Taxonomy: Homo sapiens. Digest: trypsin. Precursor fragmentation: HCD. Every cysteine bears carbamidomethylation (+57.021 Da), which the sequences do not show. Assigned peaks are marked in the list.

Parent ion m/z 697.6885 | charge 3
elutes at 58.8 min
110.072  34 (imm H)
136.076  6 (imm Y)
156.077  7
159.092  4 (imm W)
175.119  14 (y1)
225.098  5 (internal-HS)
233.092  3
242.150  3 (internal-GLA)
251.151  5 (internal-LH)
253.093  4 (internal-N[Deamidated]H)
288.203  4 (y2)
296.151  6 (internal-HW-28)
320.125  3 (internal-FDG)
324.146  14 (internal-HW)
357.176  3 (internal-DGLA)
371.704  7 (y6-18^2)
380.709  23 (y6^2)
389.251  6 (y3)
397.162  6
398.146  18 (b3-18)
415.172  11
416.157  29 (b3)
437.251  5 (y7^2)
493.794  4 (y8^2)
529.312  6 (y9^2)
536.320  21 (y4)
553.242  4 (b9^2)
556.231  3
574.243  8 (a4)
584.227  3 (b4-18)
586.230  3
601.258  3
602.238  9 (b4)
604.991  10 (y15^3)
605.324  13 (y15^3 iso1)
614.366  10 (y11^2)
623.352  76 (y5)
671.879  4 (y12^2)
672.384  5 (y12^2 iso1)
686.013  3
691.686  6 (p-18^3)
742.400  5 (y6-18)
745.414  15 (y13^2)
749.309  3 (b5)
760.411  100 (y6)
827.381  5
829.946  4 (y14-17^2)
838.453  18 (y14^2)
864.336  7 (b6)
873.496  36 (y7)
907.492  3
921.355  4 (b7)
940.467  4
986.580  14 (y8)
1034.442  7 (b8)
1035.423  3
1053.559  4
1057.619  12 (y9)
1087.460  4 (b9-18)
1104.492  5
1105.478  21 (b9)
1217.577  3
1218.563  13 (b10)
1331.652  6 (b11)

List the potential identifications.
YN[Deamidated]HWFDGLALLHSFTIR
Reliability: 99%